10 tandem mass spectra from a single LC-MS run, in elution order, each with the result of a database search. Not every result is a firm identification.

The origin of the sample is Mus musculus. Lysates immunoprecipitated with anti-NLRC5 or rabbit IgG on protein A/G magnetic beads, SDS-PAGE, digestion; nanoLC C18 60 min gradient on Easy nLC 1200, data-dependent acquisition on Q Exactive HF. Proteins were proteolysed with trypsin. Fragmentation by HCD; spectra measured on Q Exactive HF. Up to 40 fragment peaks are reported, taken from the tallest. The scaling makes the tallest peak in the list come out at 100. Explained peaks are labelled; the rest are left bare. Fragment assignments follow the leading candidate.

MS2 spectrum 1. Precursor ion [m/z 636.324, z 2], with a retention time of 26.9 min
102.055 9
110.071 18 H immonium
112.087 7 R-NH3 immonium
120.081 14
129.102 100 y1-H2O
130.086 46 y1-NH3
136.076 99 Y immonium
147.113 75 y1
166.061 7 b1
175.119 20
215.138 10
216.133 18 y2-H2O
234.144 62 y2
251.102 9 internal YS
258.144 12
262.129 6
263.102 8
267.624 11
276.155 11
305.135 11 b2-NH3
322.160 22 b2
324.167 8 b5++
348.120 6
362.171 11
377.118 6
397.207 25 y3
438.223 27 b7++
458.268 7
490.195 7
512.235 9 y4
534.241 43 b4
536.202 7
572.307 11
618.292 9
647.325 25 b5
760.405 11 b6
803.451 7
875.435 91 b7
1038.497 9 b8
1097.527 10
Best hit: (+27.99)-HRPDLIDYSK 90%
Modified residues: formylation on the N-terminus; From protein: Alpha-actinin-2 (Actn2, Q9JI91)

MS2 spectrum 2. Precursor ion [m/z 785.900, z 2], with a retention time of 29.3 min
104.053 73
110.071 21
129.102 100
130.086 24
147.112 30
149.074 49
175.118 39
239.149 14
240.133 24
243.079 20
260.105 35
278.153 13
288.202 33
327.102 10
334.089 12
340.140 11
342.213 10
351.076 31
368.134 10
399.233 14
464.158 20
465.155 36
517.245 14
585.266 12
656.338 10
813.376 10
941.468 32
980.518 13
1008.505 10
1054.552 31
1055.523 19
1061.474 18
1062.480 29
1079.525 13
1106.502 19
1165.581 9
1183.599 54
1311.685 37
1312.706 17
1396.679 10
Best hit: none found

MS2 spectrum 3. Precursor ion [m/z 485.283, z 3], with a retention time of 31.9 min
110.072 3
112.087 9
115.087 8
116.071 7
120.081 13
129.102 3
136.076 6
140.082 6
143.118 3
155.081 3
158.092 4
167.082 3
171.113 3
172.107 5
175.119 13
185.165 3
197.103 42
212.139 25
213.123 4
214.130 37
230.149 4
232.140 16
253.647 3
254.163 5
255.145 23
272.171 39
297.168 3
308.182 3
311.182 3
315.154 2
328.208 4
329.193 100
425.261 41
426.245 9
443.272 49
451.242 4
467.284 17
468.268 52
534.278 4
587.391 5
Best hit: unassigned

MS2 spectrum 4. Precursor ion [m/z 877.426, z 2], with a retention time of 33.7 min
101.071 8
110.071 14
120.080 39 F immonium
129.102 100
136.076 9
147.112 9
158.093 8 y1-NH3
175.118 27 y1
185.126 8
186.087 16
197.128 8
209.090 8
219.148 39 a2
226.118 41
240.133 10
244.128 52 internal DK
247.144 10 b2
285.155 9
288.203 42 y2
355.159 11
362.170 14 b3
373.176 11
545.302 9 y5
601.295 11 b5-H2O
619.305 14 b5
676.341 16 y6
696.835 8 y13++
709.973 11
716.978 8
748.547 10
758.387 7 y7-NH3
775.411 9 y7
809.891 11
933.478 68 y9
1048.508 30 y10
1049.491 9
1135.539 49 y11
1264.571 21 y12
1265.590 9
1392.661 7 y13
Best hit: VFDKESN(+0.98)GTVMGAELR 99%
Modified residues: deamidation on N7; From protein: Myosin light chain 4 (Myl4, P09541)

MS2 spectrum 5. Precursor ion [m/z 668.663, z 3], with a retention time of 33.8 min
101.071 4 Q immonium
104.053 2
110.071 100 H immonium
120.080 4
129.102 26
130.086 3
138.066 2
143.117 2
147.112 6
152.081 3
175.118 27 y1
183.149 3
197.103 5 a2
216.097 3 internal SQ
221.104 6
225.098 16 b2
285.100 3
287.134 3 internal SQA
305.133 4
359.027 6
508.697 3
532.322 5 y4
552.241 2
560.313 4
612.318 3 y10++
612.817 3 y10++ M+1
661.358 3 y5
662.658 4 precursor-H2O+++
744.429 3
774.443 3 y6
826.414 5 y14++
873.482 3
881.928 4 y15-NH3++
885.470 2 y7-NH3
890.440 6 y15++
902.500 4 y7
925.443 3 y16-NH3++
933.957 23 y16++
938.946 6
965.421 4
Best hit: HSQAVEELADQLEQTKR plus a sodium ion in place of a proton (+21.982 Da), site not determined 90%
From protein: Myosin-9 (Myh9, Q8VDD5)

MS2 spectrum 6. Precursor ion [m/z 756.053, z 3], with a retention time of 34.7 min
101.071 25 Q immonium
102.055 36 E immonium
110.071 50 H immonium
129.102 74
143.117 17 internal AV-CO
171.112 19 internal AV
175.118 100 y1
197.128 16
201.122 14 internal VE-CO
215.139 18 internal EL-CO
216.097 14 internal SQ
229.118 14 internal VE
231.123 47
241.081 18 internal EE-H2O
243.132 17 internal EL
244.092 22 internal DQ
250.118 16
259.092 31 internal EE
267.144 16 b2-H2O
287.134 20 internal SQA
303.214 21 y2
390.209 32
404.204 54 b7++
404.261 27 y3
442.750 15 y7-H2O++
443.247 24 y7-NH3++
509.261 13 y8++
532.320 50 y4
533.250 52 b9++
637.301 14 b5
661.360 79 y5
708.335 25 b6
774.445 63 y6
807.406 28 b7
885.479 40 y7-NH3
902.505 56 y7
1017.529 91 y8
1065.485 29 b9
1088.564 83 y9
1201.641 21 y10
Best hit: (+27.99)-QKHSQAVEELADQLEQTKR 85% / QK(+27.99)HSQAVEELADQLEQTKR 5%
Same sequence; the site is what is uncertain.
Modified residues: formylation on the N-terminus; From protein: Myosin-9 (Myh9, Q8VDD5)

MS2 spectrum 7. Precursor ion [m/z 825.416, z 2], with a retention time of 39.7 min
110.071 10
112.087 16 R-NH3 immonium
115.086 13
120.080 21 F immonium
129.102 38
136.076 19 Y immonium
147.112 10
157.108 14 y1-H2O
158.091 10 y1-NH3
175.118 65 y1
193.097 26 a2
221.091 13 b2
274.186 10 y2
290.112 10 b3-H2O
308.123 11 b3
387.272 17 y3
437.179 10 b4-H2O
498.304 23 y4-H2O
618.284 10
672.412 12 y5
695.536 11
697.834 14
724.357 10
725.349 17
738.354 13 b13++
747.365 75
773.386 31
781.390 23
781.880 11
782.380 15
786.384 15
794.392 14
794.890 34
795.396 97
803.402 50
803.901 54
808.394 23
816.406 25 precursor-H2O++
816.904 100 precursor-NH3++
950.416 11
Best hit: GYSFVTTAEREIVR with a sodium ion in place of a proton (+21.982 Da) (unlocalised) 40%

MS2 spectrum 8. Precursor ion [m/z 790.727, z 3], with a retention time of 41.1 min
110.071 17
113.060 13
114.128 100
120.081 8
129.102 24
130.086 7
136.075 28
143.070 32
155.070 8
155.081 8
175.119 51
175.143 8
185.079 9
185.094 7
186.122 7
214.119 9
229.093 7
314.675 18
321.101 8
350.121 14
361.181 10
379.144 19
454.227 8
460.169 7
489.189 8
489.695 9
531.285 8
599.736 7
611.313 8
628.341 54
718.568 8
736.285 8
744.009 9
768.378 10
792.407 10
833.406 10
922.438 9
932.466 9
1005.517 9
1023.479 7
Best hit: unidentified

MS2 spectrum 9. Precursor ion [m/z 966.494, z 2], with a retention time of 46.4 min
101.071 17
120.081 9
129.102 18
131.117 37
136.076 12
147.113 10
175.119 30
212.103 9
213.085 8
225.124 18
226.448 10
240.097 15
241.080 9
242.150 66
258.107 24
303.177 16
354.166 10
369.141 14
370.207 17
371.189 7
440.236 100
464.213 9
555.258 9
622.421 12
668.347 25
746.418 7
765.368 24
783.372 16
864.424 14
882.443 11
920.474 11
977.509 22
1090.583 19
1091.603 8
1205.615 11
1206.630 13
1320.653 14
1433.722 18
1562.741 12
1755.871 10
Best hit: unidentified

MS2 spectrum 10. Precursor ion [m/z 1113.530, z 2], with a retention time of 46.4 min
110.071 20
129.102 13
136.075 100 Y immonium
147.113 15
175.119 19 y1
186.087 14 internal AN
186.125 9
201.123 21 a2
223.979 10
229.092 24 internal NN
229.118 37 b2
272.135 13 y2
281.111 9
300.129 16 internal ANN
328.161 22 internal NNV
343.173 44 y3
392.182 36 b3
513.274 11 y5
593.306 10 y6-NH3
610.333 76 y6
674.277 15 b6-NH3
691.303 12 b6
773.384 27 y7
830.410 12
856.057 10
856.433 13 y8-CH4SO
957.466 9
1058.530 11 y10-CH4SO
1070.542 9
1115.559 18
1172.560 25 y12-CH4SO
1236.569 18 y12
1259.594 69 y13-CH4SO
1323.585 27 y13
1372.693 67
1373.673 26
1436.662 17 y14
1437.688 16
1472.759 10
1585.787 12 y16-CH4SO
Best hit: DLYANNVLSGGTTM(+15.99)YPGIAD(-18.01)R 90%
Modified residues: oxidation on M14 and dehydration on D20